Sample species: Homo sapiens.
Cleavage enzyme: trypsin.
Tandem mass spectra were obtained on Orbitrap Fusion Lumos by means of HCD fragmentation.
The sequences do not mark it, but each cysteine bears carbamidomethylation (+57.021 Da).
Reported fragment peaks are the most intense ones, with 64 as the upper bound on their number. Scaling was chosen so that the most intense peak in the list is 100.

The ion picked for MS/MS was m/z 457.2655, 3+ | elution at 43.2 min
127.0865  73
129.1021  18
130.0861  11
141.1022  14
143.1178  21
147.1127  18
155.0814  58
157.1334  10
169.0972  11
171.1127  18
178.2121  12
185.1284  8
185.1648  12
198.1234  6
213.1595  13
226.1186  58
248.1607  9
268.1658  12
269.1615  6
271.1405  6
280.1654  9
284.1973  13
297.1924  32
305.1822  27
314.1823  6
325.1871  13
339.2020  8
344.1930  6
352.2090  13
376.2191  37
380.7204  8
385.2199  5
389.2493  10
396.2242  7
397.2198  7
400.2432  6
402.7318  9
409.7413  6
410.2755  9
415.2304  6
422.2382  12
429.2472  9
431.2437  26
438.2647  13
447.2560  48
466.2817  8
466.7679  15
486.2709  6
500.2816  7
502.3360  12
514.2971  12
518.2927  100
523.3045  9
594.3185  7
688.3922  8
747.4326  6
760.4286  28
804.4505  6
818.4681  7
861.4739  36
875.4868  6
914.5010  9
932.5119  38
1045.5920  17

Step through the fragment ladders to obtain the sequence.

Given a precursor m/z of 457.2655 and a charge of 3+, the neutral mass equals 1368.775 Da.

y ladder from the C-terminus, baseline water + proton = 19.018:
y1 147.1127: +128.0949 = K
y2 248.1607: +101.0480 = T
y3 305.1822: +57.0215 = G
y4 376.2191: +71.0369 = A
y5 447.2560: +71.0369 = A
y6 518.2927: +71.0367 = A
y(n) 760.4286: +242.1359 = perhaps E + L/I, or K + N (order unknown)
y(n) 861.4739: +101.0453 = T
y(n) 932.5119: +71.0380 = A
y(n) 1045.5920: +113.0801 = L/I
From the last y ion up to MH+: 324.19 = a gap (residues unknown)

b ions read from the N-terminal end; the starting point is a proton (1.007):
b2 155.0814: +154.0741 = perhaps G + P (order unknown)
b3 226.1186: +71.0372 = A
b4 325.1871: +99.0685 = V

That gives [154.0741 Da]AVLAT[242.1359 Da]AAAGTK; these steps do not settle the rest. Mass does not tell L from I, so L stands for either.

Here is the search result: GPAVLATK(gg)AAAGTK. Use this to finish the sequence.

- GP: calculated 154.074, observed 154.0741
- K(gg): calculated 242.138, observed 242.1359
Calculated mass 1368.773 Da; observed 1368.775 Da.

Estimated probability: 99%
Ions assigned: 147.1127 [y1 +K], 248.1607 [y2 +T], 305.1822 [y3 +G], 376.2191 [y4 +A], 447.2560 [y5 +A], 518.2927 [y6 +A], 760.4286 [y7 +K(gg)], 380.7204 [y7 2+], 861.4739 [y8 +T], 431.2437 [y8 2+], 932.5119 [y9 +A], 1045.5920 [y10 +L], 523.3045 [y10 2+], 155.0814 [b2 +GP], 226.1186 [b3 +A], 325.1871 [b4 +V], 129.1021 [y1-H2O], 130.0861 [y1-NH3], 429.2472 [y5-H2O], 500.2816 [y6-H2O], 422.2382 [y8-H2O 2+], 914.5010 [y9-H2O], 514.2971 [y10-H2O 2+], 127.0865 [a2], 198.1234 [a3], 297.1924 [a4], 141.1022 [int(PA-CO)], 143.1178 [int(AV-CO)], 157.1334 [int(LA-CO)], 169.0972 [int(PA)], 171.1127 [int(AV)], 185.1284 [int(LA)], 185.1648 [int(VL-CO)], 213.1595 [int(VL)], 268.1658 [int(PAV)], 271.1405 [int(AAAG)], 284.1973 [int(AVL)], 314.1823 [int(K(gg)A)], 344.1930 [int(TK(gg))], 385.2199 [int(K(gg)AA)], 397.2198 [int(ATK(gg)-H2O)], 415.2304 [int(ATK(gg))], 486.2709 [int(ATK(gg)A)]